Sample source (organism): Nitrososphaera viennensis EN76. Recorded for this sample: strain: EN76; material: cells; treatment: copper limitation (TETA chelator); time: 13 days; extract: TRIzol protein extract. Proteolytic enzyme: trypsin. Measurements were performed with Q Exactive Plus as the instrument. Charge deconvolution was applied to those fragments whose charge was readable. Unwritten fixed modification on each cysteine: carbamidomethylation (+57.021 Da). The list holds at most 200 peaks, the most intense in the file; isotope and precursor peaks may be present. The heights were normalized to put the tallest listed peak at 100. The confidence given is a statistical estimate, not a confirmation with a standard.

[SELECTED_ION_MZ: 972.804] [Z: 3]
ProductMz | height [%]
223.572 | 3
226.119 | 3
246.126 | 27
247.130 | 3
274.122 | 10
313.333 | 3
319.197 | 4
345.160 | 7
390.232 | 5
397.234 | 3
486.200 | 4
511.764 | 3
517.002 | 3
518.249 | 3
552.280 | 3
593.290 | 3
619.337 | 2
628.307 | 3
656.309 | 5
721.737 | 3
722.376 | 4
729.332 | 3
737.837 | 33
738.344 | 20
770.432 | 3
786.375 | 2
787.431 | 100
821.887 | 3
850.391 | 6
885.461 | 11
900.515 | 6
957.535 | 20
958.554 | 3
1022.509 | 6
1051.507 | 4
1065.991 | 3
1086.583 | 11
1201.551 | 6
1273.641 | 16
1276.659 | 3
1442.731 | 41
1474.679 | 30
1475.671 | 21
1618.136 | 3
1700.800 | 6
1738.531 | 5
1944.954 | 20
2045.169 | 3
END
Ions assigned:
y9	787.431
y16	1442.731
b13²⁺	737.837
b13	1474.679
a2	246.126
b13 13C	1475.671
y11	957.535
b13²⁺ 13C	738.344
y12	1086.583
b8	885.461
b2	274.122
b3	345.160
b16²⁺	850.391
y10	900.515
b9	1022.509
y4	390.232
int. PAGME	486.200
y3	319.197
b15²⁺	821.887
b13-NH3²⁺	729.332
int. PAG	226.119
b9²⁺	511.764
b11-NH3²⁺	628.307
b10²⁺	593.290
a2 13C	247.130
b7	770.432
y7	619.337
b14²⁺	786.375
Candidate peptides:
1. CIALGRVDHYSSDPAGMEGLPASAAATAK [0.99]
Calculated mass: 2915.3906 Da; Intensity explained: 79%; Bond coverage: 17 of 28; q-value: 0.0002; Organism: Nitrososphaera viennensis; Observed mass: 2915.390 Da; Order not shown by the fragments: C1-I2, L4-V7, S11-D13, P21-A22, S23-A25, T27-K29